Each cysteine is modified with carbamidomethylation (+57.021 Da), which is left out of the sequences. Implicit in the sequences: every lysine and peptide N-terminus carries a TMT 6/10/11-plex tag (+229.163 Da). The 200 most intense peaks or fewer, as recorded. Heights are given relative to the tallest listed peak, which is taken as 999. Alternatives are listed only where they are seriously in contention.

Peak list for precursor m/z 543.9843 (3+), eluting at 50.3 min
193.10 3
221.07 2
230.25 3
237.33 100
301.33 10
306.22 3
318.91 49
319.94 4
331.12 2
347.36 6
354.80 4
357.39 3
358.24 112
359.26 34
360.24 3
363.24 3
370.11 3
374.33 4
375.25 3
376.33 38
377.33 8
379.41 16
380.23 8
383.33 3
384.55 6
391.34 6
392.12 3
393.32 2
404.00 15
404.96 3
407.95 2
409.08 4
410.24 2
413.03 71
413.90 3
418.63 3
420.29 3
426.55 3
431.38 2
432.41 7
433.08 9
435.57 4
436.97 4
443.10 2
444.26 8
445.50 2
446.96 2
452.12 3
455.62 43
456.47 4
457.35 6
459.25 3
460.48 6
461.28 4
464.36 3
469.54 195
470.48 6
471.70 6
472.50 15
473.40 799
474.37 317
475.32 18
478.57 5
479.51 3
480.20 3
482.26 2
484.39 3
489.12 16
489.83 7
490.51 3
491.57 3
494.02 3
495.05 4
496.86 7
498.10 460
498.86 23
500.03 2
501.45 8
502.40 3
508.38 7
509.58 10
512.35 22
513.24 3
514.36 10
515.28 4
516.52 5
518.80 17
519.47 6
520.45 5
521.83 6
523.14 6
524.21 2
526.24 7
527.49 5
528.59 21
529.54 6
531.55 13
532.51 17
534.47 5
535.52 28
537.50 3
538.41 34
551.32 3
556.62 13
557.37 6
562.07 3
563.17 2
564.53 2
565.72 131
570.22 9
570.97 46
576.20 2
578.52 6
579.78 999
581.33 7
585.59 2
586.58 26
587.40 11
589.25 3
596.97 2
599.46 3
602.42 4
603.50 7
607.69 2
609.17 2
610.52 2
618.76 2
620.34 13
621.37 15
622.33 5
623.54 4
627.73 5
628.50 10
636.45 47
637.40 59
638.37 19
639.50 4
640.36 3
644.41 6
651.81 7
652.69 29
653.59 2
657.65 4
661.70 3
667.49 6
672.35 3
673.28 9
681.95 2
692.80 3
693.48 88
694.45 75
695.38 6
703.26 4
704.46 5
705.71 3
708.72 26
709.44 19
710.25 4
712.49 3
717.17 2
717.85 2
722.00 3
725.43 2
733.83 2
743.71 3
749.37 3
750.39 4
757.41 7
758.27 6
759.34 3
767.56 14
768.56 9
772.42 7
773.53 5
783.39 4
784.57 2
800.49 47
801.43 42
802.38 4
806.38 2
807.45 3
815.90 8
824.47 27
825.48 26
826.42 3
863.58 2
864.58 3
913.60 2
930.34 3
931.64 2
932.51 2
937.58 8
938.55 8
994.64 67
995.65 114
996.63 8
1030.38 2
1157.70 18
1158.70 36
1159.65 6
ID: QPPSQGLGYPK 99%
Modifications: only the fixed ones
Theoretical neutral mass: 1628.9292 Da
Matched intensity: 67%
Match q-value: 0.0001
Protein: Protein PRRC2A (PRRC2A, P48634)
Species: Homo sapiens
Observed mass: 1628.931 Da
Residues the ladder does not order: P2-G6
Ions assigned: [(579.78, "b9²⁺"), (473.40, "y2"), (498.10, "b8²⁺"), (474.37, "y2 M+1"), (469.54, "b7²⁺"), (358.24, "b1"), (237.33, "y2²⁺"), (693.48, "y4"), (413.03, "b6²⁺"), (994.64, "b8"), (318.91, "y3²⁺"), (636.45, "y3"), (376.33, "y1"), (1158.70, "y9-NH3"), (824.47, "b6"), (377.33, "y1 M+1"), (1159.65, "y9-NH3 M+1")]

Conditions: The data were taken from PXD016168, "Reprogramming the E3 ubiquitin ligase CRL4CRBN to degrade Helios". Derived from Homo sapiens. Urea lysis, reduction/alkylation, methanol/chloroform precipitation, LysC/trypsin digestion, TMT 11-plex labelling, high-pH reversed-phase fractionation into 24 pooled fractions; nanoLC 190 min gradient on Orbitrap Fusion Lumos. The sample: run type: fraction series; strain: Jurkat; material: cells; health: T-cell acute lymphoblastic leukemia cell line; time: 4 hours; tmt channels: vehicle (DMSO) x3, ALV1 1 µM, ALV2 1 µM; fraction: 11. Enzyme used for proteolysis: trypsin. Instrument: Orbitrap Fusion Lumos (fragmentation by CID). Expect fragment mass errors of up to 0.5 m/z.